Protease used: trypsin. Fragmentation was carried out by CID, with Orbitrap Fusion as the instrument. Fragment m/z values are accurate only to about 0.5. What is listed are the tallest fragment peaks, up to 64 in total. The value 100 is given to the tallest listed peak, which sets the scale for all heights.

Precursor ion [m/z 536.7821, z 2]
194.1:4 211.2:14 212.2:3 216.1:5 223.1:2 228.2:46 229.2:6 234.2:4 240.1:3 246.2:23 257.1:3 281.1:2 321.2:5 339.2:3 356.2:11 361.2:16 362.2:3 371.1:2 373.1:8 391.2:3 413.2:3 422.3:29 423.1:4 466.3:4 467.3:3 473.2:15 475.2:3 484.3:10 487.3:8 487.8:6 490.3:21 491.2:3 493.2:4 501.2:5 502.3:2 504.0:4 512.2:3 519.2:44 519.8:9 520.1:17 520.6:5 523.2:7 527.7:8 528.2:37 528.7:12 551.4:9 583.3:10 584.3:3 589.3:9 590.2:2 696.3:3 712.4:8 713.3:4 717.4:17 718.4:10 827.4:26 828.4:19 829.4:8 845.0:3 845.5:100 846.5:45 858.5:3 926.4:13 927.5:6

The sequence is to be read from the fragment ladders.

With a charge of 2+, the precursor at m/z 536.7821 amounts to 1071.550 Da as a neutral molecule.

From a start of water plus a proton (19.018), the y ions read from the C-terminal end:
y2 246.2: +227.2 = a gap (could be A + R, or K/Q + V, or L/I + N, in either order)
y3 361.2: +115.0 = D
y4 490.3: +129.1 = E
y5 589.3: +99.0 = V
y6 717.4: +128.1 = K/Q
y7 845.5: +128.1 = K/Q
Delta (MH+ - last y): 227.1 = a gap (could be A + R, or K/Q + V, or L/I + N, in either order)

Here is the b series, read from the N-terminus and starting from a proton (1.007):
b2 228.2: +227.2 = a gap (could be A + R, or K/Q + V, or L/I + N, in either order)
b3 356.2: +128.0 = K/Q
b4 484.3: +128.1 = K/Q
b5 583.3: +99.0 = V
b6 712.4: +129.1 = E
b7 827.4: +115.0 = D
b8 926.4: +99.0 = V
Delta mass, final b ion to full peptide (MH+ minus water): 128.1 = K/Q

These steps get as far as [227.2](K/Q)(K/Q)VEDV(K/Q), leaving the gaps open.

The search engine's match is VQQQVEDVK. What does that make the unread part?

- VQ: calculated 227.127, observed 227.2
Its calculated mass is 1071.556 Da, and the precursor gives 1071.550.

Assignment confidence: 99%
Fragment assignments: {"211.2": "b2-NH3", "228.2": "b2", "246.2": "y2", "339.2": "b3-NH3", "356.2": "b3", "361.2": "y3", "362.2": "y3 isotope", "466.3": "b4-H2O", "473.2": "y4-NH3", "484.3": "b4", "487.3": "y8++", "490.3": "y4", "491.2": "y4 isotope", "528.2": "precursor-H2O++", "583.3": "b5", "584.3": "b5 isotope", "589.3": "y5", "590.2": "y5 isotope", "712.4": "b6", "713.3": "b6 isotope", "717.4": "y6", "827.4": "b7", "845.5": "y7", "846.5": "y7 isotope", "926.4": "b8", "927.5": "b8 isotope"}